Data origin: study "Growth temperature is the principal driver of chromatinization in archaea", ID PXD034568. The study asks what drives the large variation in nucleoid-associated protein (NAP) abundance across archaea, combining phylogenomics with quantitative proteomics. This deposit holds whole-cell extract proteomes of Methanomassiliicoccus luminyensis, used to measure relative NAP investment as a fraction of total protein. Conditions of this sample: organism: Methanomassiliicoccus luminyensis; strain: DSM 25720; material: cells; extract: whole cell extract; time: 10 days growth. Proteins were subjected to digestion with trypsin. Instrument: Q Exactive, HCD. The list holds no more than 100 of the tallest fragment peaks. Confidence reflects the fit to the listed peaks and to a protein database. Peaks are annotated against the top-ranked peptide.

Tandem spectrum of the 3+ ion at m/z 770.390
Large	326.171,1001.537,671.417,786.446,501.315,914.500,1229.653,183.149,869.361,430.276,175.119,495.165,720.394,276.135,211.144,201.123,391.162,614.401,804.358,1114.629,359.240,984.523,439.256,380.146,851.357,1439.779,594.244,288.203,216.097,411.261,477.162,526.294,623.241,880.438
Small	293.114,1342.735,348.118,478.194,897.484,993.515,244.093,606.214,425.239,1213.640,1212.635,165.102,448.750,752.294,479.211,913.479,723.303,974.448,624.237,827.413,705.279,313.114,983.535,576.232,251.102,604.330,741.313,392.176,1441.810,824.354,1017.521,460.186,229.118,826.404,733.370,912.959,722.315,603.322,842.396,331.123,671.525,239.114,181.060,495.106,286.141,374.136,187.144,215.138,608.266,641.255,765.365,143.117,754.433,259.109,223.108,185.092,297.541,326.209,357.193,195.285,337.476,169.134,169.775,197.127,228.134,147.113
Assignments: none
Suggested sequence: unknown
Precursor neutral mass: 2308.148 Da